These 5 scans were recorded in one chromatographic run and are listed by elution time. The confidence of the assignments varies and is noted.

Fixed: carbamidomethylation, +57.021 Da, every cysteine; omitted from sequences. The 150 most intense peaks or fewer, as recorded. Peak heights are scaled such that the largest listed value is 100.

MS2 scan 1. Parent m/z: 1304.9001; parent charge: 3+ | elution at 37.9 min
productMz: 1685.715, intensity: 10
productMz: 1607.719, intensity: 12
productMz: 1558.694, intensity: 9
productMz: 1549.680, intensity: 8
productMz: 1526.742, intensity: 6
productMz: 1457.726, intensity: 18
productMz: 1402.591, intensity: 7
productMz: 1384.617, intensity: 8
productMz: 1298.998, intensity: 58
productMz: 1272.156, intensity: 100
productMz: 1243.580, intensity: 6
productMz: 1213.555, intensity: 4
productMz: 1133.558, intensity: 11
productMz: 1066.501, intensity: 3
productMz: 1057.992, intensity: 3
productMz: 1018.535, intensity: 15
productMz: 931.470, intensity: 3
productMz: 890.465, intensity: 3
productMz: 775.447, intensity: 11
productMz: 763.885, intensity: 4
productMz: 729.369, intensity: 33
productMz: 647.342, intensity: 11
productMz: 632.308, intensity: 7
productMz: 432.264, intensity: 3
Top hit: EGETQGVAFEHESPADFQNSQS(ph)PVQDQDKSQLSGR
Probability correct: 55%
Annotated peaks:
y4: 432.264
y6: 647.342
y13++: 729.369
y14-H3PO4++: 763.885
y7: 775.447
y8: 890.465
y9: 1018.535
y10: 1133.558
y11-H2O: 1243.580
y13: 1457.726
y14-H3PO4: 1526.742
y14-NH3: 1607.719

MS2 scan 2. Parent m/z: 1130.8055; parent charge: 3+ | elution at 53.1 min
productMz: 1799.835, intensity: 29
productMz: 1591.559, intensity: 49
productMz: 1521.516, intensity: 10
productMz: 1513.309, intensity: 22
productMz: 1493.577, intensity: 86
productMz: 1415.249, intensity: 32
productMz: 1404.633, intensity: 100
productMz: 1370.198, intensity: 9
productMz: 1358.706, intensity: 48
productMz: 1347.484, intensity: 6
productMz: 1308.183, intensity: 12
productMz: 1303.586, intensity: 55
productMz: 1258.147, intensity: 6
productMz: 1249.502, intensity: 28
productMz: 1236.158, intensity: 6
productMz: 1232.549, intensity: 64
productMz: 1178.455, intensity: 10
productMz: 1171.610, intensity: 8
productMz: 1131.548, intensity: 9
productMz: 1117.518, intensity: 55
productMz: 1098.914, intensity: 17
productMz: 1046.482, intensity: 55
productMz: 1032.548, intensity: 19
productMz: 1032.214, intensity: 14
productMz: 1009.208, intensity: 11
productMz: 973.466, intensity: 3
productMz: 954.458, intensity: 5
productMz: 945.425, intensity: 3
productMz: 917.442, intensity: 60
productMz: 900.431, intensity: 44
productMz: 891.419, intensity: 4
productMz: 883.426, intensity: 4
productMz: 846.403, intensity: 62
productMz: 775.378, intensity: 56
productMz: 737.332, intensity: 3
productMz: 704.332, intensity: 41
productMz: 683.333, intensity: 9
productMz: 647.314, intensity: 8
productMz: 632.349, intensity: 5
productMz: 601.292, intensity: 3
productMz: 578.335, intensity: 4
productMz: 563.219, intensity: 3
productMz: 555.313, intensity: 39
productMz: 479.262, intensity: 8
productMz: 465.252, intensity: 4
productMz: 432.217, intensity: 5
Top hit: DEPS(ph)QACAEHEWAPGGALTADAEAAAGSQAEGR
Probability correct: 90%
Mods: phosphorylation on S4
Bond coverage: 12 of 32
Annotated peaks:
y4: 432.217
y6: 647.314
y7: 704.332
y8: 775.378
y9: 846.403
y20-H2O++: 891.419
y20++: 900.431
y10: 917.442
y11: 1046.482
y12: 1117.518
y13: 1232.549
y14: 1303.586
y15: 1404.633
b13-H3PO4: 1493.577
b13: 1591.559
y20: 1799.835

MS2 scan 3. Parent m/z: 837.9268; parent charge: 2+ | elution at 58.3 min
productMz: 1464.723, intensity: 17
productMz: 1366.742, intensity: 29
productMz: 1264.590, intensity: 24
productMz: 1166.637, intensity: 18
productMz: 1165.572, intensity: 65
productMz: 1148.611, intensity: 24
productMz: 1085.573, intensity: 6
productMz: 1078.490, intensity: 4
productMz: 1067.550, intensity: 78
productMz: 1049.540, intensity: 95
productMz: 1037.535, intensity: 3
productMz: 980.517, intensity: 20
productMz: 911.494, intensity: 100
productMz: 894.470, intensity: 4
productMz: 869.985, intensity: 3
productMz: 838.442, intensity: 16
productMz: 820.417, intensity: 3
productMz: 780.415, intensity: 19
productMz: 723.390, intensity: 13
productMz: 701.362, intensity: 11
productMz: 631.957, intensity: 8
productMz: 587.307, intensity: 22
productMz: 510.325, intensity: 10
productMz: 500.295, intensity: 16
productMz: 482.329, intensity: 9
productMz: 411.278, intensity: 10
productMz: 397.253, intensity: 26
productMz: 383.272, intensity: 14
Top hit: IPSIVSS(ph)PLNSPLDR
Probability correct: 98%
Mods: phosphorylation on S7
Bond coverage: 7 of 14
Annotated peaks:
b5: 510.325
y5: 587.307
y6: 701.362
y8-NH3: 894.470
y8: 911.494
y9-H3PO4: 980.517
y10-H3PO4: 1067.550
y9: 1078.490
y11-H3PO4: 1166.637
y11: 1264.590
y13-H3PO4: 1366.742
y13: 1464.723

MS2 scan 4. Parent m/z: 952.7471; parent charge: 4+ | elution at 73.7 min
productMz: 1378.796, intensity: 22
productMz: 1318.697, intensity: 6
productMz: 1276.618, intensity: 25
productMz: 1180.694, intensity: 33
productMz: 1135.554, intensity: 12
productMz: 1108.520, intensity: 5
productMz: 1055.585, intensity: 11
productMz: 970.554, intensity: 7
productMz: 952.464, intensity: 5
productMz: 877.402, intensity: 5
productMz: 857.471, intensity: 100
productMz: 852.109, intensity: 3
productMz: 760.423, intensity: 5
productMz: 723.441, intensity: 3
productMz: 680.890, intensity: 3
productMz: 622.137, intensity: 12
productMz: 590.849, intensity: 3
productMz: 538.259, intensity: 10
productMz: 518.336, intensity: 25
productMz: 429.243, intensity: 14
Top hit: NFQIIQLIIPQERDCHDVY(ph)IS(ph)LIRLARPVK
Probability correct: 35%
Competing matches: AS(ph)PATQPPPLLPPSATGPDATVGGPAPTPLLPPSATASVK selected as M+1, 20%; VETVDRFQILTLWLPDS(ph)LTTWEIHGLSLSKTK selected as M+1, 10%
More than one sequence is compatible with the scan.
Annotated peaks for the first candidate:
b8: 970.554
b10: 1180.694

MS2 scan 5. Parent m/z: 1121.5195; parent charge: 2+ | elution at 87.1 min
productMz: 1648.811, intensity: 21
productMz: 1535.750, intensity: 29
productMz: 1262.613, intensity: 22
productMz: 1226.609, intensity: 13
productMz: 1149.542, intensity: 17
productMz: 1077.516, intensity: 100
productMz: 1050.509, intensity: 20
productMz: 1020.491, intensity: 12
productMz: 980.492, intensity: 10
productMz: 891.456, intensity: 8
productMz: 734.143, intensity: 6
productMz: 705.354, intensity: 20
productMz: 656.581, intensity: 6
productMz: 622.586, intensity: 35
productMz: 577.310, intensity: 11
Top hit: TT(ph)PVDLCLLEESVGSLEGSR
Probability correct: 70%
Competing matches: T(ph)TPVDLCLLEESVGSLEGSR, 20%
The doubt is over which residue is modified.
Annotated peaks for the first candidate:
y7: 705.354
y9: 891.456
y18++: 980.492
y10: 1020.491
y11: 1149.542
y12: 1262.613
y14: 1535.750
y15: 1648.811

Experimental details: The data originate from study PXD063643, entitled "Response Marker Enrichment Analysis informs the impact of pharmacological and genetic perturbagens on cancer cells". Taxon: Homo sapiens. This study builds and validates an enrichment method, Response Marker Enrichment Analysis, for inferring the effects of drugs on cancer cells from proteomics data. In this phosphoproteomics set, three acute myeloid leukaemia cell lines (P31/FUJ, MV4-11, HL-60) were treated with cytarabine for 2, 6 or 24 hours or left as controls, in triplicate, to build compound activity marker signatures. Sample details: strain: MV4-11; material: acute myeloid leukaemia cell line cells; health: acute myeloid leukaemia; treatment: cytarabine; dose: 2 µM; time: 2 h; extract: phosphopeptide enrichment (TiO2). Protein cleavage by trypsin. Acquisition was done on Q Exactive.